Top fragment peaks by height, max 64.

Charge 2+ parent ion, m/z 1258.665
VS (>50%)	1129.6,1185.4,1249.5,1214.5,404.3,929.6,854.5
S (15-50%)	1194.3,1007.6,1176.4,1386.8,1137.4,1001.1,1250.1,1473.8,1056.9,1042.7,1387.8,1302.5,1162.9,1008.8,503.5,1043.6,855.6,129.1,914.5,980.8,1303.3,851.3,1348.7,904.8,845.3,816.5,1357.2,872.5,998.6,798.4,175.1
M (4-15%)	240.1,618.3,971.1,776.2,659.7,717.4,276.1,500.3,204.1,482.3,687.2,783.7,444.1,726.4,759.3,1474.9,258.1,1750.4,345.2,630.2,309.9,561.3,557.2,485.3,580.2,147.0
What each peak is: 147.0 y1+, 276.1 y2+, 404.3 y3+, 503.5 y4+, 1386.8 y12+, 1473.8 y13+, 914.5 y16++, 1137.4 y20++, 500.3 b4+, 557.2 b5+, 816.5 b7+, 929.6 b8+, 1042.7 b9+, 1185.4 b21++, 129.1 y1-H2O+, 258.1 y2-H2O+, 485.3 y4-H2O+, 971.1 y17-H2O++, 482.3 b4-H2O+, 798.4 b7-H2O+, 1129.6 y10+ or b10+, 1249.5 precursor-H2O++, 1250.1 precursor-NH3++, 1043.6 b9+ M+1, 1387.8 y12+ M+1, 1474.9 y13+ M+1
Proposed peptide: IEKEGMQLISEKPETEAVVKEK isolated at M+1 - 0.55

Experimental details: The sample derives from Mus musculus. Nuclear extracts, anti-FLAG M2 magnetic bead IP, on-bead trypsin/LysC digestion, C18 StageTip desalting; nano-LC on 50 cm C18 column, 100 min gradient, Orbitrap Fusion with HCD fragmentation and ion trap MS2; label-free quantification. Sample conditions: strain: TX1072 female embryonic stem cell line or derived clone; material: embryonic stem cell nuclear extract; extract: anti-FLAG immunoprecipitation, on-bead digest. Enzyme: trypsin. The instrument in this experiment was Orbitrap Fusion; ions were fragmented by HCD. Fragment masses are of low resolution, good to about 0.5 m/z.